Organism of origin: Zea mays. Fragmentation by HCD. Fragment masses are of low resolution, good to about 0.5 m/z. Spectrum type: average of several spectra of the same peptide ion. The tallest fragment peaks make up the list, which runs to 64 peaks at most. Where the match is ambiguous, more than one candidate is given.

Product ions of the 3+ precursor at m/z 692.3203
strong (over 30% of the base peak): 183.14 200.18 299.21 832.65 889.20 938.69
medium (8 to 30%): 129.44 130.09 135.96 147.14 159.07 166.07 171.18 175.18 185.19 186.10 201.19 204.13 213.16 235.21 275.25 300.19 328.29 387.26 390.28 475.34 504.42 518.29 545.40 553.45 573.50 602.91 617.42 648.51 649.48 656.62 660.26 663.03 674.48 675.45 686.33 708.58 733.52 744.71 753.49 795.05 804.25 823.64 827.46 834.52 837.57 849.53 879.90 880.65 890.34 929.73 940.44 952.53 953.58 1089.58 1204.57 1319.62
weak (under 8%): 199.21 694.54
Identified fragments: y1 = 147.14; W immonium = 159.07; b2-17 = 183.14; b2 = 200.18; y2 = 204.13; y3 = 275.25; b3 = 299.21; y4 = 390.28; y5 = 504.42; y10^2 = 545.40; b10-18^2 or b6-17 = 553.45; y11^2 = 602.91; y6 = 617.42; y12^2 = 660.26; y7 = 674.48; y13^2 = 753.49; y14-18^2 = 795.05; y14^2 = 804.25; y15^2 = 832.65; b15-18^2 = 834.52; y8 = 837.57; y16^2 = 889.20; y17^2 = 938.69; y9 = 952.53; y9+i = 953.58; y10 = 1089.58; y11 = 1204.57; y12 = 1319.62
Candidates, best first:
* AQVLGTWDDHDYGLNDAGK (99%)
Molecular formula: C90H131N25O32
Explained intensity: 60%
Bond coverage: 17 of 18